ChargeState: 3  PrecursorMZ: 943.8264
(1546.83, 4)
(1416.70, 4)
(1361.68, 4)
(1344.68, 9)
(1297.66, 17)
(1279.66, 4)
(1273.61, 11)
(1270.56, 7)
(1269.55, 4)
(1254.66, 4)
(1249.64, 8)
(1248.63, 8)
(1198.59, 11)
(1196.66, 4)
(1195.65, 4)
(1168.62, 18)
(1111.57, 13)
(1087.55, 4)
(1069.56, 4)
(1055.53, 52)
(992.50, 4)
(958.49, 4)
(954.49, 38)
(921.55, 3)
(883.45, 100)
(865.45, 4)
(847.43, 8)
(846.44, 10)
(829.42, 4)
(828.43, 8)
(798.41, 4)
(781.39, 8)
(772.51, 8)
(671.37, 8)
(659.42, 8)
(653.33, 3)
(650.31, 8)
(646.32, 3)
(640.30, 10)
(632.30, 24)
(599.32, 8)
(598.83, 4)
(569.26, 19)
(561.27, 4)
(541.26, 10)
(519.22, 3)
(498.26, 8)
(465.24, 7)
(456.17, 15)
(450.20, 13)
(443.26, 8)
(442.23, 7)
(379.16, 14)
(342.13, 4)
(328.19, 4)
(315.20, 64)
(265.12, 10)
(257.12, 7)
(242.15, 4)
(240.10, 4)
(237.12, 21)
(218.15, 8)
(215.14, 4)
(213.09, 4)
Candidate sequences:
1) TYNASITLQQQLK[Carbamyl]ELTAPDENIPAK [near certain]
Mods: carbamylation on K13
Elemental formula: C123H201N33O43
Precursor mass error: +0.6 ppm
Intensity explained: 71%
Backbone bonds with an ion: 14 of 24
Neutral mass: 2828.457 Da
Assignments: [(213.09, "internal-PD"), (215.14, "internal-IT"), (218.15, "y2"), (237.12, "a2"), (242.15, "internal-LQ"), (257.12, "internal-QQ"), (265.12, "b2"), (315.20, "y3"), (342.13, "internal-PDE"), (379.16, "b3"), (442.23, "y8++"), (450.20, "b4"), (456.17, "internal-PDEN"), (519.22, "b5-H2O"), (569.26, "internal-PDENI"), (632.30, "b6-H2O"), (650.31, "b6"), (671.37, "y6"), (846.44, "b8-H2O"), (883.45, "y8"), (954.49, "y9"), (992.50, "b9"), (1055.53, "y10"), (1168.62, "y11"), (1248.63, "b11"), (1249.64, "b11 isotope"), (1279.66, "y12-H2O"), (1297.66, "y12"), (1344.68, "b12-NH3")]

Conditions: Taxonomy: Homo sapiens. Proteolytic enzyme: trypsin. Precursor fragmentation: HCD.